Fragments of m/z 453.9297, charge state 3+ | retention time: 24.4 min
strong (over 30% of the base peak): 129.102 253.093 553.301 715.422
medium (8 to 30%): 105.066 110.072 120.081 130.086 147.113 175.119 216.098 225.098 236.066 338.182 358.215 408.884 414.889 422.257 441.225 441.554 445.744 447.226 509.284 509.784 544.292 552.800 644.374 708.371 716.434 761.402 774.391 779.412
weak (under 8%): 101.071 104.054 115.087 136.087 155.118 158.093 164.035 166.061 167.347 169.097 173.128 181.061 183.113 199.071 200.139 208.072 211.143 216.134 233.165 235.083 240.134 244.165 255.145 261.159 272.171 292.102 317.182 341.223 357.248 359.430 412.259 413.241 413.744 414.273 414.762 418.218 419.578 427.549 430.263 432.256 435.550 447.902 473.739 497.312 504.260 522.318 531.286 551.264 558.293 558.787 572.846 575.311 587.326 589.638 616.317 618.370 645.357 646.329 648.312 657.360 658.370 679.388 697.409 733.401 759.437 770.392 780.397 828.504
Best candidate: SQTSKLPPRFAK [99%]
Modifications: none
Calculated monoisotopic mass: 1358.7670 Da
Protein: Protein PRRC2C (Prrc2c, Q3TLH4)
Position in protein: 1693-1704
Species: Mus musculus
Neutral mass: 1358.767 Da
Assigned peaks: y1 = 147.113; y3²⁺ = 183.113; y4²⁺ = 261.159; y5 = 618.370; y6 = 715.422; y6²⁺ = 358.215; y7 = 828.504; y7²⁺ = 414.762; y9²⁺ = 522.318; y10²⁺ = 572.846; b2 = 216.098; b6 = 645.357; y1-H2O = 129.102; y1-NH3 = 130.086; y2-H2O = 200.139; b2-NH3 = 199.071; Imm-Q = 101.071; Imm-F = 120.081

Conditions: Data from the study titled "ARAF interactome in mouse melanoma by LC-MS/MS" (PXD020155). The sample under study is from Mus musculus. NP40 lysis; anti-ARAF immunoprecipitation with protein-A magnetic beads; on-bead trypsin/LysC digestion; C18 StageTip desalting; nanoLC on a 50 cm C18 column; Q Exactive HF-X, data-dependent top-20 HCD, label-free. Sample details: strain: NRAS-mutated mouse melanoma cells; material: cultured melanoma cells; medium: HAM F-12 with 10% fetal bovine serum; extract: anti-ARAF immunoprecipitation, on-bead tryptic digest. Proteins were proteolysed with trypsin. MS instrument: Q Exactive HF-X | fragmentation: HCD.